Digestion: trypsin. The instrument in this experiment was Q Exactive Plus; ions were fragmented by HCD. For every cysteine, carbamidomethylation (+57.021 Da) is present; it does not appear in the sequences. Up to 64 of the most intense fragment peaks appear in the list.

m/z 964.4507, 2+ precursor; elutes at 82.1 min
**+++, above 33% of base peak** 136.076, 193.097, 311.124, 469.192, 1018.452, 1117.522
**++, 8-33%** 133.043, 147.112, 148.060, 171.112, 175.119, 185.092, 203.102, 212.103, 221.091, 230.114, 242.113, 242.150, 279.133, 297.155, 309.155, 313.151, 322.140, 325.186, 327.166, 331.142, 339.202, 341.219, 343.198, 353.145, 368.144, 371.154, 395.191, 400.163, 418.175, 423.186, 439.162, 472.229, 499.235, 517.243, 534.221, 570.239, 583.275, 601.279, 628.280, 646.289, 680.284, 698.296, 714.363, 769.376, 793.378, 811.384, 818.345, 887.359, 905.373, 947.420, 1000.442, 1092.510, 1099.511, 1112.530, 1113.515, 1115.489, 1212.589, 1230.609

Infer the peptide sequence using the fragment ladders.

The precursor has m/z 964.4507 and charge 2+, which gives a neutral mass of 1926.887 Da.

Here is the y series, read from the C-terminus and starting from water plus a proton (19.018):
y1 148.060: +129.042 = E
y2 311.124: +163.064 = Y
y3 368.144: +57.020 = G
y4 469.192: +101.048 = T
y5 570.239: +101.047 = T
y6 698.296: +128.057 = Q
y7 811.384: +113.088 = L/I
From: last y ion; to: whole peptide (MH+); difference: 1116.51 = a stretch of undetermined residues

The b series goes from the N-terminus, and its starting value is a proton (1.007):
b2 171.112: +170.105 = a gap that fits A + V, or G + L/I (order open)
b3 331.142: +160.030 = C(+57.02)
b4 418.175: +87.033 = S
b5 517.243: +99.068 = V
b6 646.289: +129.046 = E
b8 818.345: +172.056 = a gap that fits D + G (order open)
b9 905.373: +87.028 = S
b10 1018.452: +113.079 = L/I
b11 1117.522: +99.070 = V
b12 1230.609: +113.087 = L/I

From these steps alone: [gap 170.105]CSVE[gap 172.056]SLVLQTTGYE. Leu and Ile weigh the same, so both are written L.

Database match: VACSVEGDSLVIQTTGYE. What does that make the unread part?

170.105: VA, 170.106 by calculation
172.056: GD, 172.048 by calculation
Total: 1926.888 Da calculated, 1926.887 Da from the precursor.

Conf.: 99%
Marked peaks: 133.04 is imm C(cam); 136.08 is imm Y; 148.06 is y1; 171.11 is b2; 185.09 is int. TT-H2O; 193.10 is int. GY-CO; 203.10 is int. TT; 212.10 is int. QT-H2O; 221.09 is int. GY; 230.11 is int. QT; 242.15 is int. IQ; 311.12 is y2; 322.14 is int. TGY; 325.19 is int. IQT-H2O; 331.14 is b3; 341.22 is int. VIQ; 343.20 is int. IQT; 368.14 is y3; 400.16 is b4-H2O; 418.18 is b4; 423.19 is int. TTGY; 469.19 is y4; 499.24 is b5-H2O; 517.24 is b5; 570.24 is y5; 628.28 is b6-H2O; 646.29 is b6; 680.28 is y6-H2O; 698.30 is y6; 793.38 is y7-H2O; 811.38 is y7; 818.35 is b8; 887.36 is b9-H2O; 905.37 is b9; 1000.44 is b10-H2O; 1018.45 is b10; 1099.51 is b11-H2O; 1117.52 is b11; 1212.59 is b12-H2O; 1230.61 is b12